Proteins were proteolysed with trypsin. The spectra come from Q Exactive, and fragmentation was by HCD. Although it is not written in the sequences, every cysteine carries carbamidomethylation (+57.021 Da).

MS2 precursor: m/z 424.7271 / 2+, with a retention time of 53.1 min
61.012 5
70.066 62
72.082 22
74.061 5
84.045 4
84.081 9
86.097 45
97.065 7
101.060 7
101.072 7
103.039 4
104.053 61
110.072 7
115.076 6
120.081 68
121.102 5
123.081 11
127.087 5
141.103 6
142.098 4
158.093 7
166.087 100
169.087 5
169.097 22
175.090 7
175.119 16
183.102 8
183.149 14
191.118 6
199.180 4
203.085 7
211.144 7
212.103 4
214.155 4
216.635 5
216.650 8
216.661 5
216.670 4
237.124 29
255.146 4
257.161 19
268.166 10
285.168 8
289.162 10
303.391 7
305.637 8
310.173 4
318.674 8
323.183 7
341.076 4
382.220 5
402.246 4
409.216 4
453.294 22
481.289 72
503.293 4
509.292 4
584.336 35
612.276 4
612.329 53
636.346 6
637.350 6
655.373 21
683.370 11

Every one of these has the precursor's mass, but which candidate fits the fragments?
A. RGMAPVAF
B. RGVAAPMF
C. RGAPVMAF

Candidate C. b and y ions matched: 4 for A, 2 for B and 7 for C.

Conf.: 95%
Matched peaks: 70.066 is immonium P; 72.082 is immonium V; 104.053 is immonium M; 120.081 is immonium F; 141.103 is AP-CO internal; 166.087 is y1; 169.097 is AP internal; 175.090 is MA-CO internal; 183.102 is b4-NH3²⁺; 203.085 is MA internal; 237.124 is y2; 268.166 is APV internal; 285.168 is b3; 382.220 is b4; 453.294 is a5; 481.289 is b5; 584.336 is a6; 612.329 is b6; 655.373 is a7; 683.370 is b7